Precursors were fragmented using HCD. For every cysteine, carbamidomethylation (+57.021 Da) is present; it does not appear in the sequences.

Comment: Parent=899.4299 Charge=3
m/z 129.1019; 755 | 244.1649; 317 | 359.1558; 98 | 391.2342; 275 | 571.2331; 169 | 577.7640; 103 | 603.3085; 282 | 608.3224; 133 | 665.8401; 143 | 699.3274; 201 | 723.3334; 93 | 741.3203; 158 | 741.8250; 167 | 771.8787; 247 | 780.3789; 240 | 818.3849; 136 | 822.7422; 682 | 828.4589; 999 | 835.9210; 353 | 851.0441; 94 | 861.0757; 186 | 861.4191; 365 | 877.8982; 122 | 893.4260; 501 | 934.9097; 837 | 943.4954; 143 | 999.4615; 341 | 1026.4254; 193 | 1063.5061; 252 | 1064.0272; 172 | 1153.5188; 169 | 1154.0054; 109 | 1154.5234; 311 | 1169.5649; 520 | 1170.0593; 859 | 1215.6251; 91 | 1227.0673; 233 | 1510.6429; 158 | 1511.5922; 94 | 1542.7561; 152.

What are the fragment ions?
y2+ +PK at 244.1649; y3+ +F at 391.2342; y5+ +PD at 603.3085; y7+ +PK at 828.4589; y8+ +D at 943.4954; y11+ +SGK at 1215.6251; y11++ at 608.3224; y12++ +D at 665.8401; y14+ +PD at 1542.7561; y14++ at 771.8787; y15++ +K at 835.9210; y16++ +D at 893.4260; y18++ +PD at 999.4615; y19++ +K at 1063.5061; y21++ +PD at 1169.5649; y22+++ +K at 822.7422; b3+ +DDK at 359.1558; b5+ +PD at 571.2331; b6+ +K at 699.3274; b9+ +PDD at 1026.4254; b10+ +K at 1154.5234; b10++ at 577.7640; b13++ +PDD at 741.3203; b17++ at 934.9097; b21++ at 1153.5188; b22++ +F at 1227.0673; y1-H2O+ at 129.1019; b13++ isotope at 741.8250; y21++ isotope at 1170.0593

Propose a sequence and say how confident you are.
DDKPDKPDDKPDDSGKDPKPDFPK (secure)